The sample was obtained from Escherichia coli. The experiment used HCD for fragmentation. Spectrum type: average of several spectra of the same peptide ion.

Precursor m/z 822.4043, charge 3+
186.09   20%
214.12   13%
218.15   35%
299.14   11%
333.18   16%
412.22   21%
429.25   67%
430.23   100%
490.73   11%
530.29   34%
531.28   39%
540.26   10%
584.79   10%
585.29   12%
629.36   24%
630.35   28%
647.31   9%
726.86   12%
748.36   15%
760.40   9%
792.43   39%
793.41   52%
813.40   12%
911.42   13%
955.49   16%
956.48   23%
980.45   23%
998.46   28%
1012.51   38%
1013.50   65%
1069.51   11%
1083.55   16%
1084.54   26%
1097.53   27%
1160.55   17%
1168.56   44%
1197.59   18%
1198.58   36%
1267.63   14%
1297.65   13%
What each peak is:
y2 218.15
y3 333.18
y4 430.23
y5 531.28
y6 630.35
y7 793.41
y8 956.48
y9 1013.50
y10 1084.54
y11 1198.58
y12 1297.65
b5 585.29
b6 748.36
b7 911.42
b8 998.46
b9 1097.53
b10 1168.56
b10^2 584.79
b11 1267.63
b13^2 726.86
y4-H2O 412.22
b8-H2O 980.45
b8-H2O^2 490.73
b9-H2O^2 540.26
internal NA 186.09
internal VN 214.12
Top hit: VKDQNYYSVAVNAGYYVTPN(+0.98)AK, 95%
Modified residues: deamidation on N20 | Source protein: Protease 7 (ompT, P09169) | Organism: Escherichia coli | Residues the ladder does not order: V1-N5, A21-K22